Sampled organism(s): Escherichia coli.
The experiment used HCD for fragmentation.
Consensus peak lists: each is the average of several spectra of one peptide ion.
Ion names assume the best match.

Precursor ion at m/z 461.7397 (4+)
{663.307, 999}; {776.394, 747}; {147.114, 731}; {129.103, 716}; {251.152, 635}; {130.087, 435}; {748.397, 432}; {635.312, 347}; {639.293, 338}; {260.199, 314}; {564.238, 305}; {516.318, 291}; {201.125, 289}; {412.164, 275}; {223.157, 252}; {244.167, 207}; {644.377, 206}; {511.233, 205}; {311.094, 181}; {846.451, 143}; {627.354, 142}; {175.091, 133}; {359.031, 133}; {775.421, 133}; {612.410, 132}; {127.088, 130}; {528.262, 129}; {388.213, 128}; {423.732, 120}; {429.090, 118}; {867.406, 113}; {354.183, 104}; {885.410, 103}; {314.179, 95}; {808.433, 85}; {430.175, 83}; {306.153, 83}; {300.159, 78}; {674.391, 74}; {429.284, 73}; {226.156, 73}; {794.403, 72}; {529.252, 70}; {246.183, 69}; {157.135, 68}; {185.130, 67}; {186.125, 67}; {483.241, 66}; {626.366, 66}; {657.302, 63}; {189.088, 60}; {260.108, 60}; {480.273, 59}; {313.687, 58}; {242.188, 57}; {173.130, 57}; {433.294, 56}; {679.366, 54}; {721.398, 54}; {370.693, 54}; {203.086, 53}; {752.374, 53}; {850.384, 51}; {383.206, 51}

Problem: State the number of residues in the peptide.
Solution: 16 residues.

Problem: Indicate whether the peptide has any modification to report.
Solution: No, none to report.

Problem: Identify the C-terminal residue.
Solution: Lysine (K).

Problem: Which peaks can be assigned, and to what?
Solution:
y1	147.114
y2	244.167
y4	429.284
y5	516.318
y6	644.377
y7	775.421
y7 2+	388.213
y8	846.451
y8 2+	423.732
y9 2+	480.273
b3	430.175
b4	529.252
b5	657.302
b7	885.410
y1-H2O	129.103
y1-NH3	130.087
y2-H2O	226.156
y6-H2O	626.366
y6-NH3	627.354
y6-H2O 2+	313.687
y6-NH3 2+	314.179
b3-H2O	412.164
b4-H2O	511.233
b5-H2O	639.293
b6-H2O	752.374
b7-H2O	867.406
int IA-CO	157.135
int AM-CO	175.091
int IA	185.130
int GK	186.125
int AM	203.086
int MQ	260.108
int DIA	300.159
int YHVQ	528.262

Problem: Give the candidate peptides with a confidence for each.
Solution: EYHVQLDIAMQSGKPK 99%

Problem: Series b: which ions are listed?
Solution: b3, b4, b5 and b7.